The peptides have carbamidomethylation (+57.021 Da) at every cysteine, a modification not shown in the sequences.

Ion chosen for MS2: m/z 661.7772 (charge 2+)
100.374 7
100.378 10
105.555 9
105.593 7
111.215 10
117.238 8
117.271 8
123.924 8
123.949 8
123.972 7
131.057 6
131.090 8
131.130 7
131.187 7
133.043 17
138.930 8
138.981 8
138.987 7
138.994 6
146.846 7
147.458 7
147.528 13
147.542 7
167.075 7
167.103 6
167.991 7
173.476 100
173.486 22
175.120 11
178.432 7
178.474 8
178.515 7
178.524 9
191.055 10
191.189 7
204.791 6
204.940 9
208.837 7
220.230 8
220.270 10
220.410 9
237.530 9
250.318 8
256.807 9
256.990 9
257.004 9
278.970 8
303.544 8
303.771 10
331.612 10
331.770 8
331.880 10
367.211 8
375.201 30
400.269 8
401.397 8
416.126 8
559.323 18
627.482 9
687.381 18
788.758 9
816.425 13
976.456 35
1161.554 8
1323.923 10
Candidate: ADCCEQAIAER
Conf.: 99%
Alternative assignments: n/a
Modified residues: only the fixed ones
Bond coverage: 6 of 10
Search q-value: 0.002
Cleavage: one end was not made by the enzyme
Stretches of unproven order: A1-C3, A7-I8, A9-E10
Peaks accounted for:
133.043 → imm C(cam)
175.120 → y1
375.201 → y3
559.323 → y5
687.381 → y6
816.425 → y7
976.456 → y8

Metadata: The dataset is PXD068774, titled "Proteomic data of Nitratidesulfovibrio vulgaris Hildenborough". Species sampled: Nitratidesulfovibrio vulgaris str. Hildenborough. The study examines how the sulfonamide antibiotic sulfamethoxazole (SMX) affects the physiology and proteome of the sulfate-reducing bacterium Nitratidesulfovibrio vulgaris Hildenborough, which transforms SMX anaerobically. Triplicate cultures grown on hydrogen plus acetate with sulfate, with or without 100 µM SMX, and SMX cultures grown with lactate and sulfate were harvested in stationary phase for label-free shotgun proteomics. Cell pellets freeze-thaw lysed, deoxycholate, DTT/IAA, in-solution trypsin digestion, BSA spike, C18 ziptip desalting; nanoLC C18 120-min gradient, Orbitrap Fusion positive mode, CID MS2 in ion trap, label-free. Sample details: strain: Hildenborough DSM 644; material: whole cell pellet; treatment: no sulfamethoxazole; dose: 0 µM; medium: hydrogen, acetate, sulfate; time: day 31, late stationary phase; extract: tryptic digest of crude extract. The proteins had been digested by trypsin. The measurements used Orbitrap Fusion as the mass spectrometer and HCD for fragmentation.